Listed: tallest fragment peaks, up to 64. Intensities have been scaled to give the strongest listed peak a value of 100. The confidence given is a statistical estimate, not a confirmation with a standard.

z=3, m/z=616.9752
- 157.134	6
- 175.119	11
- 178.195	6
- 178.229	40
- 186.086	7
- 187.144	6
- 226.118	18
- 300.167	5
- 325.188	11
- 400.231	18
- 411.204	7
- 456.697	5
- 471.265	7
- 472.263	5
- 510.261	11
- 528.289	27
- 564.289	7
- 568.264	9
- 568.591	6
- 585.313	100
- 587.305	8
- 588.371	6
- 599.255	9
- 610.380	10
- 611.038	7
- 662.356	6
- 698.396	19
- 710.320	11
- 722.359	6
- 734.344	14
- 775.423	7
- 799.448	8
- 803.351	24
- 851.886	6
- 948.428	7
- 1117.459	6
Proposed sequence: ANPQVFFDMTIGGAPAGR
ID confidence: 99%
Molecular formula: C82H125N23O24S
Calculated monoisotopic mass: 1847.8989 Da
Precursor error: +2.7 ppm
Explained intensity: 52%
Backbone bonds with an ion: 10 of 17
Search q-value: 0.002
Source protein: Peptidyl-prolyl cis-trans isomerase (H9U2Q2)
Residues: 2-19
Measured neutral mass: 1847.904 Da
Residues the ladder does not order: A1-N2, P3-Q4, F6-M9, P15-G17
Matched peaks: 585.313: y7, 528.289: y6, 698.396: y8, 226.118: internal PQ, 400.231: y4, 175.119: y1, 325.188: internal PQV, 510.261: b5, 799.448: y9, 186.086: b2, 471.265: y5, 411.204: b4

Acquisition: The sample is from Pyropia haitanensis. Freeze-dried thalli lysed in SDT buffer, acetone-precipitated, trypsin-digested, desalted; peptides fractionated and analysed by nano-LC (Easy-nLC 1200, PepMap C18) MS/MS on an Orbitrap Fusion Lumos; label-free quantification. Experimental condition: material: thalli; treatment: desiccation to 5% relative water content. Enzyme used for proteolysis: trypsin. Fragmentation by HCD; spectra measured on Orbitrap Fusion Lumos.